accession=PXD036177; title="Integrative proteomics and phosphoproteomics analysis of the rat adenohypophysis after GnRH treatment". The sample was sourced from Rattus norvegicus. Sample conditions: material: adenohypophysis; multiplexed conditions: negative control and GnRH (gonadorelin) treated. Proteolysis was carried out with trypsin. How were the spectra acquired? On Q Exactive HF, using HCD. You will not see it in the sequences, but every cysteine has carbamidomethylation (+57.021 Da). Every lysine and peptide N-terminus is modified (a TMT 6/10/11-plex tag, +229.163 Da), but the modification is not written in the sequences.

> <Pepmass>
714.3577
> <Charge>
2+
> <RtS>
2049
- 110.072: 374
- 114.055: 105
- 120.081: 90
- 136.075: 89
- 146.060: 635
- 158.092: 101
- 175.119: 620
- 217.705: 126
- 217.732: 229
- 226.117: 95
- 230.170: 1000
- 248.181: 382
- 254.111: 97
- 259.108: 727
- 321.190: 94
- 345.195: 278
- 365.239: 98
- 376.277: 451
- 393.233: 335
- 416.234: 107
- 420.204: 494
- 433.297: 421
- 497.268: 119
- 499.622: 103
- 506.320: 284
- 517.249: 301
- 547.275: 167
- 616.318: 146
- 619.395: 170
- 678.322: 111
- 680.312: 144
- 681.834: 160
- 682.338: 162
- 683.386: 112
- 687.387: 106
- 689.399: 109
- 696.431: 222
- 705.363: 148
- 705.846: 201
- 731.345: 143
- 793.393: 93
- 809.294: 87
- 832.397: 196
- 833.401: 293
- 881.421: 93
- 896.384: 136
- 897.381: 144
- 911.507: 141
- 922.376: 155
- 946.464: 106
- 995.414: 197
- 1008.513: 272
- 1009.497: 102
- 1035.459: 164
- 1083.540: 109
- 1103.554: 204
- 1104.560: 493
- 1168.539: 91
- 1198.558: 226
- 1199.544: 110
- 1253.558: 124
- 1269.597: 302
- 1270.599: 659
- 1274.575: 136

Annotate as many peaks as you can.
230.170	whole tag
175.119	y_1
420.204	y_3
393.233	b_1
506.320	b_2
1008.513	b_6
705.846	precursor-NH3 2+
619.395	b_3
1035.459	y_8
922.376	y_7
158.092	y_1-NH3
365.239	a_1
136.075	imm(Y)
809.294	y_6

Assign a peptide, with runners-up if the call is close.
* YLLNCDNMR, probability 90%

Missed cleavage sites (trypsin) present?
None present.